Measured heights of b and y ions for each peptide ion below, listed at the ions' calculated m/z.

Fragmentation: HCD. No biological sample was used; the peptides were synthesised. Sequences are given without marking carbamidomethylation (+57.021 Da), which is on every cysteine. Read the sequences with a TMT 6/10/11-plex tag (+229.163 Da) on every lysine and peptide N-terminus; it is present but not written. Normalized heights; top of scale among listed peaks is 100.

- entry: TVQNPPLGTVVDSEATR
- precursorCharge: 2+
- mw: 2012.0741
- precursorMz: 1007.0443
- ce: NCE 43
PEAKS
175.12=33 [y1] 331.22=96 [b1] 347.20=25 [y3] 430.29=58 [b2] 476.25=6 [y4] 558.34=63 [b3] 563.28=100 [y5] 671.35=7 [y13^2] 672.39=50 [b4] 678.31=8 [y6]
769.44=8 [b5] 777.37=7 [y7] 876.44=5 [y8] 977.49=5 [y9] 1034.51=11 [y10] 1147.60=5 [y11] 1244.65=12 [y12] 1341.70=28 [y13]
//

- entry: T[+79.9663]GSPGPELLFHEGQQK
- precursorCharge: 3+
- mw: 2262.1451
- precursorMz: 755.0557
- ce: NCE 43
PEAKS
376.28=100 [y1] 411.18=11 [b1] 468.21=12 [b2] 478.26=12 [y6^2] 504.33=36 [y2] 555.24=35 [b3] 632.39=6 [y3] 689.41=66 [y4] 709.31=36 [b5] 818.46=46 [y5]
935.41=34 [b7] 955.52=19 [y6] 1048.49=12 [b8] 1102.58=13 [y7]
//

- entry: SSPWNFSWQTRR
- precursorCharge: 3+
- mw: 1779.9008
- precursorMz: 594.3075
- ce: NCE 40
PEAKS
175.12=70 [y1] 317.20=17 [b1] 331.22=4 [y2] 373.71=3 [y5^2] 404.23=100 [b2] 417.22=5 [y6^2] 432.27=3 [y3] 490.76=4 [y7^2] 501.29=6 [b3] 547.78=4 [y8^2]
560.33=4 [y4] 687.37=35 [b4] 689.34=11 [y10^2] 732.86=4 [y11^2] 746.41=5 [y5] 801.41=36 [b5] 803.90=9 [b11^2] 833.44=6 [y6] 948.48=5 [b6] 980.51=4 [y7]
1035.51=7 [b7] 1094.55=4 [y8] 1221.59=4 [b8] 1450.70=4 [b10]
//

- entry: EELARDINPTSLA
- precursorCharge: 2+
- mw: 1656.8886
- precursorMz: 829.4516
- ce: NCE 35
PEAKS
203.14=11 [y2] 290.17=3 [y3] 359.21=24 [b1] 391.22=2 [y4] 472.26=65 [b6^2] 488.27=42 [y5] 528.80=10 [b7^2] 585.82=62 [b8^2] 601.34=16 [b3] 602.31=2 [y6]
634.35=32 [b9^2] 672.38=17 [b4] 684.87=56 [b10^2] 715.40=2 [y7] 728.39=100 [b11^2] 784.93=46 [b12^2] 828.48=5 [b5] 830.43=6 [y8] 943.50=16 [b6] 986.53=4 [y9]
1056.59=8 [b7] 1057.56=8 [y10] 1170.65=38 [y11] 1299.69=10 [y12] 1368.73=3 [b10] 1455.76=4 [b11]
//

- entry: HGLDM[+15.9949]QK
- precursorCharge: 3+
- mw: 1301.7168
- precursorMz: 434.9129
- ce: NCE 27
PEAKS
212.63=4 [b2^2] 252.67=4 [y2^2] 269.17=4 [b3^2] 326.19=24 [y3^2] 326.68=100 [b4^2] 367.23=14 [b1] 376.28=71 [y1] 383.70=12 [y4^2] 400.20=42 [b5^2] 424.25=23 [b2]
464.23=9 [b6^2] 504.33=59 [y2] 537.33=34 [b3] 651.37=10 [y3] 652.36=32 [b4] 766.40=5 [y4] 799.40=5 [b5]
//

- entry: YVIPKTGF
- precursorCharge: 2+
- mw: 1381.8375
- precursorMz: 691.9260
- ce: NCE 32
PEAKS
393.23=28 [b1] 492.30=43 [b2] 530.35=11 [b5^2] 580.88=11 [b6^2] 605.39=56 [b3] 609.39=9 [b7^2] 681.41=4 [y4] 778.47=100 [y5] 891.55=22 [y6] 990.62=18 [y7]
//